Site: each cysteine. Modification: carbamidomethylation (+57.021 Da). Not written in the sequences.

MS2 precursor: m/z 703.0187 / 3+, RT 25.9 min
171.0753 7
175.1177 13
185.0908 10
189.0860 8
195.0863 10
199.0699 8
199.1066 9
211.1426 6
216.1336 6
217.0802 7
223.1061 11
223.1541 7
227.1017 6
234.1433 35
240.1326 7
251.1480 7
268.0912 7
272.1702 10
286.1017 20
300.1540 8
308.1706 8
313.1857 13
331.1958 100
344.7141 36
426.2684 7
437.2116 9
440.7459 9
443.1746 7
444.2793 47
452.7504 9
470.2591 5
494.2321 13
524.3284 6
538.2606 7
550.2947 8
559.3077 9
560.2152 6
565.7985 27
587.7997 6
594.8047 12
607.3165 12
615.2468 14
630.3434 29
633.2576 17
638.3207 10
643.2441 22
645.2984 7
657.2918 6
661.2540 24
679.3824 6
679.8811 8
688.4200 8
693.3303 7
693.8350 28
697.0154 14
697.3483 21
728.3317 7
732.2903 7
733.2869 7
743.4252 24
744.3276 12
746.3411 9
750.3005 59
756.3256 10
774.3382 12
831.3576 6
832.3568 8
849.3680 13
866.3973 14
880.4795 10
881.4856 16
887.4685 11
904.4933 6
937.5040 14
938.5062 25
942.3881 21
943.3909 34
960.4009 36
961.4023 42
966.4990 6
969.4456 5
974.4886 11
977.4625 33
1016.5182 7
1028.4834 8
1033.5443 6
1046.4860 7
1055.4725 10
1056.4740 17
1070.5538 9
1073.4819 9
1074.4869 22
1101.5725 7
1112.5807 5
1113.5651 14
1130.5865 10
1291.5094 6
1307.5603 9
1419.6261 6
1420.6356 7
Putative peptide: EAYRDDVKPETDFIRPR
Certainty: almost certain, 99%
Modified residues: none; Precursor error: -7.2 ppm; Intensity explained: 25%; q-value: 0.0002; Taxon: Flavobacterium johnsoniae
Peak identities: 175.1177: y1+ +R, 272.1702: y2+ +P, 688.4200: y5+ +FIR, 344.7141: y5++, 904.4933: y7+ +TD, 452.7504: y7++, 1033.5443: y8+ +E, 1130.5865: y9+ +P, 565.7985: y9++, 679.3824: y11++ +VK, 750.3005: b6+, 849.3680: b7+ +V, 977.4625: b8+ +K, 1419.6261: b12+, 524.3284: y4-NH3+, 887.4685: y7-NH3+, 1016.5182: y8-NH3+, 1112.5807: y9-H2O+, 1113.5651: y9-NH3+, 732.2903: b6-H2O+, 831.3576: b7-H2O+, 697.0154: precursor-H2O+++, 697.3483: precursor-NH3+++, 443.1746: int PETD, 679.8811: y11++ 13C, 1420.6356: b12+ 13C

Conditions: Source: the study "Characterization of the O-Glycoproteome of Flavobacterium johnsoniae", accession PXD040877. This one is from Flavobacterium johnsoniae UW101. The sample: strain: UW101; material: soluble fraction; extract: SDS-PAGE gel bands, trypsin digest. The protease here was trypsin. The instrument used was Orbitrap Fusion Lumos.